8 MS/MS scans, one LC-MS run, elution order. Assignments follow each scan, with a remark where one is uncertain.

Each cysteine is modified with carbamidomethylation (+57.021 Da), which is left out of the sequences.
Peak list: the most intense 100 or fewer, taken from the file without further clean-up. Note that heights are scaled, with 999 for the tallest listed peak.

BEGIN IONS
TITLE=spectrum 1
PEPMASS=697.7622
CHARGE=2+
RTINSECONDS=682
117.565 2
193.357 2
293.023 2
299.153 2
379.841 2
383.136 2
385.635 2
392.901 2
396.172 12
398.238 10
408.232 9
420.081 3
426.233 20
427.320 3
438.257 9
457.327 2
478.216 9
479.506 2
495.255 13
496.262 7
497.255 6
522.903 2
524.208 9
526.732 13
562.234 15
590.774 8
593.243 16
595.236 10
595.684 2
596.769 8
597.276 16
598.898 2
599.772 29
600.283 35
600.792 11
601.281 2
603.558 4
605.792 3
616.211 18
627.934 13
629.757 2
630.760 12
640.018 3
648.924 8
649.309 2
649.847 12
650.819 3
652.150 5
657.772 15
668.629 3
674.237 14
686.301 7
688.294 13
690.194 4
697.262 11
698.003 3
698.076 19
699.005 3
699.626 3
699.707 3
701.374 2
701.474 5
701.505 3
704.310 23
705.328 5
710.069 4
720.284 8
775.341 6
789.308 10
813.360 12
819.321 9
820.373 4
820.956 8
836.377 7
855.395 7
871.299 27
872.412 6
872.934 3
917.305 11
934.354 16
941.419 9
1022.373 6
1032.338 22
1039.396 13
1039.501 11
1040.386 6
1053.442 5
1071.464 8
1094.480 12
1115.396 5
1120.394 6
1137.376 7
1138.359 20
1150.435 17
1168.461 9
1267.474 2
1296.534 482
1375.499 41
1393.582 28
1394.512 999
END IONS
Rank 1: KES[Phospho]VS[Phospho]PEDSEK 90%
Calculated mass: 1393.5051 Da; Bonds covered: 5 of 10; Protein: Replication factor C subunit 1 (RFC1, P35251); Species: Homo sapiens; Neutral mass: 1393.510 Da
Identified fragments:
* 385.635 = b6-H2O^2
* 426.233 = b4-H3PO4
* 478.216 = y4
* 524.208 = b4
* 593.243 = b5-H3PO4
* 686.301 = y6-H2O
* 704.310 = y6
* 819.321 = b7-H3PO4
* 871.299 = y7
* 872.412 = y8-H3PO4
* 917.305 = b7
* 934.354 = b8-H3PO4
* 1032.338 = b8
* 1039.396 = y9-H3PO4
* 1137.376 = y9
* 1150.435 = b10-H3PO4
* 1168.461 = y10-H3PO4
* 1394.512 = parent

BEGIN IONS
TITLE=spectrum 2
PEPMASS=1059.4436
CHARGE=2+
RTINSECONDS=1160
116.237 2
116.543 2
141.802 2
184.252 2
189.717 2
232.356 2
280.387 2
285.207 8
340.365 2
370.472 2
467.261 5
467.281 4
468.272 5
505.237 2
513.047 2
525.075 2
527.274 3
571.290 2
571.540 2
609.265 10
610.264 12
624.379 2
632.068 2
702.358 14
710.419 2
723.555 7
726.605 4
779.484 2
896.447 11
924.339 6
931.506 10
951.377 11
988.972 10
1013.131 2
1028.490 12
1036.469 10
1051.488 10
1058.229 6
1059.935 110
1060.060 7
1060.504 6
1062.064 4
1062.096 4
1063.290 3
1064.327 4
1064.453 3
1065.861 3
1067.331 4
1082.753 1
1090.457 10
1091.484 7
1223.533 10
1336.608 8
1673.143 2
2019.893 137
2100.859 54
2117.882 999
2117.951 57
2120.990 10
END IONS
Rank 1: RKNSTDLDS[Phospho]APEDPTS[Phospho]PK 45%; or RKNSTDLDS[Phospho]APEDPT[Phospho]SPK 5%
Too few site-determining ions to place the modification firmly.
Neutral mass: 2116.873 Da
Identified fragments for the first candidate:
* 285.207 = b2
* 468.272 = b4-H2O
* 609.265 = y5
* 702.358 = b6
* 1090.457 = y10-H3PO4
* 2117.882 = parent

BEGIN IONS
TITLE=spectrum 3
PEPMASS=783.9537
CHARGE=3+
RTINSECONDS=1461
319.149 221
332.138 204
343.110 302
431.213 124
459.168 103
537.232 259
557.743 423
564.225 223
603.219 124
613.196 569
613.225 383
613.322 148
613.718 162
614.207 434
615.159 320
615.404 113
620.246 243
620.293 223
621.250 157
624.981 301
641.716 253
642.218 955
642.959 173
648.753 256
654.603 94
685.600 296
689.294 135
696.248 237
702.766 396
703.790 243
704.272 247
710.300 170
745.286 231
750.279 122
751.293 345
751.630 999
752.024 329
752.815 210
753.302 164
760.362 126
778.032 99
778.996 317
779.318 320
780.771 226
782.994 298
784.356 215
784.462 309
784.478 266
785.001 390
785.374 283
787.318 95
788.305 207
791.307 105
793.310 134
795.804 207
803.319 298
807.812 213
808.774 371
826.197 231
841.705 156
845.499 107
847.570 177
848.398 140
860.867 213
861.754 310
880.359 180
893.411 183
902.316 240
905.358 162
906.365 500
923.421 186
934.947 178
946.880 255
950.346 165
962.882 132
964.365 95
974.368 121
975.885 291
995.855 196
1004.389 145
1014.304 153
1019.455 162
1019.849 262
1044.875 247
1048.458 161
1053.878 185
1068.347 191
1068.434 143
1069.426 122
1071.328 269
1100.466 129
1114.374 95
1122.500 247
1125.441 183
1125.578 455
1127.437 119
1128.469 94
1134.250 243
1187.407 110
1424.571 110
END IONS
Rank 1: NMGGPYGGGNYGPGGSGGS[Phospho]GGY[Phospho]GGR 60%; or NMGGPYGGGNYGPGGS[Phospho]GGS[Phospho]GGYGGR 25%
Too few site-determining ions to place the modification firmly.
Protein: Heterogeneous nuclear ribonucleoproteins A2/B1 (HNRNPA2B1, P22626); Species: Homo sapiens; Neutral mass: 2348.839 Da
Identified fragments for the first candidate:
* 343.110 = b4-NH3
* 564.225 = y13-H3PO4^2
* 603.219 = b6-NH3
* 613.196 = y13^2
* 620.246 = b6
* 621.250 = b6 isotope
* 641.716 = y14^2
* 751.293 = parent-H3PO4^3
* 788.305 = y18-H3PO4^2
* 791.307 = b9
* 808.774 = y17^2
* 905.358 = b10
* 946.880 = y21-H3PO4^2
* 995.855 = y21^2
* 1014.304 = y10
* 1068.434 = b11
* 1071.328 = y11
* 1125.441 = b12
* 1127.437 = y13-H3PO4

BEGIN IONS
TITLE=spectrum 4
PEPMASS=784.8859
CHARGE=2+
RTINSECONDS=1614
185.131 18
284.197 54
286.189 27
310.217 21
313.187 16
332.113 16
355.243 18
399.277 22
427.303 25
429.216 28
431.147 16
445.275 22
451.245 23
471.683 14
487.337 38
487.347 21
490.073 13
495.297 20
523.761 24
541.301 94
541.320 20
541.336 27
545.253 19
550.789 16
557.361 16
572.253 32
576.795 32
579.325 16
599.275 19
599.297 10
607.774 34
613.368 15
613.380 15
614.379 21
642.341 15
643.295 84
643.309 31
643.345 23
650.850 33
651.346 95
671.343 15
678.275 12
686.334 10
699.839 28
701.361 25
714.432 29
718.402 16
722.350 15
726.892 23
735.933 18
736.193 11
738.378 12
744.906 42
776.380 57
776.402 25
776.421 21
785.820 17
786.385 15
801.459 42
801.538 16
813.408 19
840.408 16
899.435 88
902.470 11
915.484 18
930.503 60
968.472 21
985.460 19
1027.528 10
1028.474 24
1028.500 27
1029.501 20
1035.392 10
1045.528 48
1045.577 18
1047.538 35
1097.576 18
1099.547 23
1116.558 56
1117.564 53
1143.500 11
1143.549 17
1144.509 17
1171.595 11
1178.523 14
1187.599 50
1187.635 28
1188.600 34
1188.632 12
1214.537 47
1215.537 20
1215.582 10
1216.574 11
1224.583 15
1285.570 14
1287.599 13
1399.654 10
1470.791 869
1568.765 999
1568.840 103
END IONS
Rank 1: GILAADESTGS[Phospho]IAKR 80%; or GILAADEST[Phospho]GSIAKR 10%; or GILAADES[Phospho]TGSIAKR 5%
Too few site-determining ions to place the modification firmly.
Protein: Fructose-bisphosphate aldolase A (ALDOA, P04075); Species: Homo sapiens; Neutral mass: 1567.757 Da
Identified fragments for the first candidate:
* 284.197 = b3
* 286.189 = y2-NH3
* 487.337 = y4
* 541.301 = b6
* 572.253 = y10^2
* 607.774 = y11^2
* 613.380 = y6-H3PO4
* 643.295 = y12^2
* 650.850 = y13-H3PO4^2
* 699.839 = y13^2
* 714.432 = y7-H3PO4
* 776.380 = parent-NH3^2
* 801.459 = y8-H3PO4
* 840.408 = b9-H2O
* 899.435 = y8
* 930.503 = y9-H3PO4
* 1028.474 = y9
* 1045.528 = y10-H3PO4
* 1116.558 = y11-H3PO4
* 1117.564 = y11-H3PO4 isotope
* 1143.500 = y10
* 1187.599 = y12-H3PO4
* 1188.600 = y12-H3PO4 isotope
* 1214.537 = y11
* 1215.537 = y11 isotope
* 1285.570 = y12
* 1568.765 = parent

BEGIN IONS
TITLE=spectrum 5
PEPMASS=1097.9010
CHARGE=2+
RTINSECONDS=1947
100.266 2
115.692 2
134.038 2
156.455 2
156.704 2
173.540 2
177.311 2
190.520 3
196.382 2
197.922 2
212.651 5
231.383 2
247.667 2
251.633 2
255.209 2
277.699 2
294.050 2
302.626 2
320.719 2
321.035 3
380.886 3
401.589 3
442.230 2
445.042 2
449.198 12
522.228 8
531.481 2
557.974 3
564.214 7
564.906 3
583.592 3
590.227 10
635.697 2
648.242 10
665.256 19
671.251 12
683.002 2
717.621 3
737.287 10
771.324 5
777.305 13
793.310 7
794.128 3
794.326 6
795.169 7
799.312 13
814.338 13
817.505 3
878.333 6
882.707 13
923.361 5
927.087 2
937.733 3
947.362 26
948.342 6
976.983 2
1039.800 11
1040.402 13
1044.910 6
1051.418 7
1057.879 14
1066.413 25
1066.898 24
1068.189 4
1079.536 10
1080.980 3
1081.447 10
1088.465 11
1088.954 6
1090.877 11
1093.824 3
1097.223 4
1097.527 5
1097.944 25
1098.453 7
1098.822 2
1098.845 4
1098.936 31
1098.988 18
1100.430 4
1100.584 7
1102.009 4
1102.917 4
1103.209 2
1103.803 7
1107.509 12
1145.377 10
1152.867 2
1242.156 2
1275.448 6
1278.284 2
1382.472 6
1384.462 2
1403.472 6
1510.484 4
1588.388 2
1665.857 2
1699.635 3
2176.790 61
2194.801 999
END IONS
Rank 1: WDFDTQEEYS[Phospho]EYM[Oxidation]NNK 30%; or WDFDTQEEY[Phospho]SEYM[Oxidation]NNK 25%
Too few site-determining ions to place the modification firmly.
Neutral mass: 2193.787 Da
Identified fragments for the first candidate:
* 522.228 = y4
* 564.214 = b4
* 665.256 = b5
* 793.310 = b6
* 814.338 = y6
* 947.362 = y14^2
* 1051.418 = b8
* 1384.462 = y10-H2O
* 1510.484 = b11
* 2194.801 = parent

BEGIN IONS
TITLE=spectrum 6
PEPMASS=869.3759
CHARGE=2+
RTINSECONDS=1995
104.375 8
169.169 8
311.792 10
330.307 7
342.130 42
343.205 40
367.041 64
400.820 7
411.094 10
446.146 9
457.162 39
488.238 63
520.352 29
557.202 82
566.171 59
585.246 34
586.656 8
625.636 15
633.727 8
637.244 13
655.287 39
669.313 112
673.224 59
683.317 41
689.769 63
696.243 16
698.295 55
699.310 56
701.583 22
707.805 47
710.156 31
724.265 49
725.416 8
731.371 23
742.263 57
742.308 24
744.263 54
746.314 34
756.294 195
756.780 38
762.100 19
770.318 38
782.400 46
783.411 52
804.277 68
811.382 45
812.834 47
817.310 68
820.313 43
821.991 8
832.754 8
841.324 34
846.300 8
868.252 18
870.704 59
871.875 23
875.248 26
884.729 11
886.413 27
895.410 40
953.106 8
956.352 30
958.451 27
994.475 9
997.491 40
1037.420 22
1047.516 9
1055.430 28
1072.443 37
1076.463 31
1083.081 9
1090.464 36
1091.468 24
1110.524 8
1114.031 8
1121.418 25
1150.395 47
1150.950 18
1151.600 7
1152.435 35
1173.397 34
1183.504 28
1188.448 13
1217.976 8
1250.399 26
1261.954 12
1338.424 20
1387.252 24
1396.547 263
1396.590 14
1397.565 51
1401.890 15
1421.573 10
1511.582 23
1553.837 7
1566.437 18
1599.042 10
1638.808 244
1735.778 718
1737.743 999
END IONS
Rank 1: LLDPEDVDVSS[Phospho]PDEK 75%; or LLDPEDVDVS[Phospho]SPDEK 25%
Too few site-determining ions to place the modification firmly.
Protein: Dystonin (DST, Q03001); Species: Homo sapiens; Neutral mass: 1736.737 Da
Identified fragments for the first candidate:
* 342.130 = int DPE
* 488.238 = y4
* 683.317 = b6
* 689.769 = y12-H2O^2
* 724.265 = y6-H2O
* 742.263 = y6
* 756.294 = y13^2
* 782.400 = b7
* 812.834 = y14^2
* 841.324 = y7
* 956.352 = y8
* 1037.420 = y9-H2O
* 1055.430 = y9
* 1152.435 = y10-H2O
* 1396.547 = y12
* 1511.582 = y13
* 1737.743 = parent

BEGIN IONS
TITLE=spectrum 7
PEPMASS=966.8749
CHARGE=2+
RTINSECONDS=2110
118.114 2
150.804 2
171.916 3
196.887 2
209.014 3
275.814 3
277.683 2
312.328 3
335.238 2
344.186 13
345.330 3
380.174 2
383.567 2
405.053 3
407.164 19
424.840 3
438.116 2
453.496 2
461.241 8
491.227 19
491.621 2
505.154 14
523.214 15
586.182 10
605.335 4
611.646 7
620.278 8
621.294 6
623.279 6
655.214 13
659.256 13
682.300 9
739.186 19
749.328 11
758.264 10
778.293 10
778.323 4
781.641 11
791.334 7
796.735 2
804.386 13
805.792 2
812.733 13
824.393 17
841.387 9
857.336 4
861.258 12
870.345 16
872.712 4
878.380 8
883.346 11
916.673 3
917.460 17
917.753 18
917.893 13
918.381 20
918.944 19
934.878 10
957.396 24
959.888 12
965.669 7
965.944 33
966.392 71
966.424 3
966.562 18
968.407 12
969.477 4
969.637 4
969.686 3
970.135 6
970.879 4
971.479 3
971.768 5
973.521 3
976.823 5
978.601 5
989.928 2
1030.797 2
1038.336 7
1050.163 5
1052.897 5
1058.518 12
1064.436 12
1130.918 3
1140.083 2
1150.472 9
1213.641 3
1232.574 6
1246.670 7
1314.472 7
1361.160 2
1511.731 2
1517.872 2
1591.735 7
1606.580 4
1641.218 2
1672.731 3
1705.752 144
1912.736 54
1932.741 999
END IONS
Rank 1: VPMYEEQWS[Phospho]YYDDK 25%; or VPMYEEQWSYY[Phospho]DDK 15%; or VPMYEEQWSY[Phospho]YDDK 15%
Too few site-determining ions to place the modification firmly.
Neutral mass: 1931.735 Da
Identified fragments for the first candidate:
* 491.227 = b4
* 620.278 = b5
* 749.328 = b6
* 917.893 = parent-H3PO4^2
* 1932.741 = parent

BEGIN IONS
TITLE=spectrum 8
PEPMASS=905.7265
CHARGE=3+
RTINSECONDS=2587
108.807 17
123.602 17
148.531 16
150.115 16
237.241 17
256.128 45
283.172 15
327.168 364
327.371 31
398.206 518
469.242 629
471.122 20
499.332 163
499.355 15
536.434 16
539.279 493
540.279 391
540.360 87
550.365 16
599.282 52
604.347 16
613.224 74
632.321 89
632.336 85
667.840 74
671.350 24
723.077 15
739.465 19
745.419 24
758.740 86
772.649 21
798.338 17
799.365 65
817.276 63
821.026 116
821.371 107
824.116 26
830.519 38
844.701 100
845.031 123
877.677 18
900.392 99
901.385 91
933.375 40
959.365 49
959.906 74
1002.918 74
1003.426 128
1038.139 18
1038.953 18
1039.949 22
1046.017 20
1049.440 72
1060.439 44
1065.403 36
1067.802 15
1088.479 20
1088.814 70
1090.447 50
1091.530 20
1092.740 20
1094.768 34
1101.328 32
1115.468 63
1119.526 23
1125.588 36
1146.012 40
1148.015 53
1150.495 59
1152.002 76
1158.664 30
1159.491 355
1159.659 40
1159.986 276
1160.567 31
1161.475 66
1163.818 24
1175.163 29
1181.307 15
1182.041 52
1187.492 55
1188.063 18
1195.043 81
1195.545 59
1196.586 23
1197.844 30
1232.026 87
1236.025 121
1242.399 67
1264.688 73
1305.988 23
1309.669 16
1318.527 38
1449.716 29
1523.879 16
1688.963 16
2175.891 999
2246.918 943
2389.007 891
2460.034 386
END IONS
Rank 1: [Acetyl]-AAAAAAAGDSDSWDADAFS[Phospho]VEDPVRK 90%
Calculated mass: 2714.1497 Da; Bonds covered: 8 of 25; Protein: Eukaryotic translation initiation factor 3 subunit J (EIF3J, O75822); Species: Homo sapiens; Neutral mass: 2714.158 Da
Identified fragments:
* 256.128 = b3
* 327.168 = b4
* 398.206 = b5
* 469.242 = b6
* 499.332 = y4
* 799.365 = b10
* 1115.468 = y20-NH3^2
* 1146.012 = y22-H3PO4^2
* 1150.495 = y21-H2O^2
* 1159.491 = y21^2
* 1159.986 = y21^2 isotope
* 1187.492 = b13
* 1236.025 = b25-H3PO4^2
* 2175.891 = y19
* 2246.918 = y20
* 2389.007 = y22
* 2460.034 = y23

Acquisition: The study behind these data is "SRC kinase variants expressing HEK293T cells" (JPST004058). The specimen is from Homo sapiens. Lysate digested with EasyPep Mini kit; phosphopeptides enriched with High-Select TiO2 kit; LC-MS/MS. Sample details: strain: HEK293T; material: cell lysate; extract: TiO2 phosphopeptide enrichment. For digestion, trypsin was used.